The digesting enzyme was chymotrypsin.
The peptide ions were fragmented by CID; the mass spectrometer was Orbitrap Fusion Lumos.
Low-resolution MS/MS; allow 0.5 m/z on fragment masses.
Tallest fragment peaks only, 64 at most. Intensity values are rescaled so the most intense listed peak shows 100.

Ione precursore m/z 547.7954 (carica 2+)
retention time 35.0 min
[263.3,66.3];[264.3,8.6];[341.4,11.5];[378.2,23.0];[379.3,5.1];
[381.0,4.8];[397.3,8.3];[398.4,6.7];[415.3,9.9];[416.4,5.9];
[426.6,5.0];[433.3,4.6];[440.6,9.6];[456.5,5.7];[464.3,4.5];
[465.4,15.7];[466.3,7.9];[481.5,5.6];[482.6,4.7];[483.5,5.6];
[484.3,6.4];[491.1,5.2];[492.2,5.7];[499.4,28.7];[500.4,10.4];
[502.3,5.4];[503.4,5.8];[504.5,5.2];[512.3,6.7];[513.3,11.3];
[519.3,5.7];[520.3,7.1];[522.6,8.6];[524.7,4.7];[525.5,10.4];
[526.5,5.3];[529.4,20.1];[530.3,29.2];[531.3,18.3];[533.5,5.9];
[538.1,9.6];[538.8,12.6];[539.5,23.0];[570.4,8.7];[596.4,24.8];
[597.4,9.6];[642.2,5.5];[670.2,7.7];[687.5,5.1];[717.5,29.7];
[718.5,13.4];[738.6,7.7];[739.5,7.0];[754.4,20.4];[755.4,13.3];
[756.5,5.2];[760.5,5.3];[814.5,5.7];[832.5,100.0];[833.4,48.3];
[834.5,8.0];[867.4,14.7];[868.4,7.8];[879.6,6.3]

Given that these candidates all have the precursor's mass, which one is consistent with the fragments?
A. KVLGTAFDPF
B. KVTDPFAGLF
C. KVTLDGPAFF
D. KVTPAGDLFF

KVLGTAFDPF (A).

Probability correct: 99%
Explained peaks: 263.3 [y2] | 341.4 [b3] | 378.2 [y3] | 379.3 [y3 isotope] | 465.4 [b9++] | 481.5 [b5-H2O] | 499.4 [b5] | 500.4 [b5 isotope] | 525.5 [y4] | 538.8 [precursor-H2O++] | 570.4 [b6] | 596.4 [y5] | 597.4 [y5 isotope] | 717.5 [b7] | 718.5 [b7 isotope] | 754.4 [y7] | 814.5 [b8-H2O] | 832.5 [b8] | 833.4 [b8 isotope] | 867.4 [y8] | 868.4 [y8 isotope]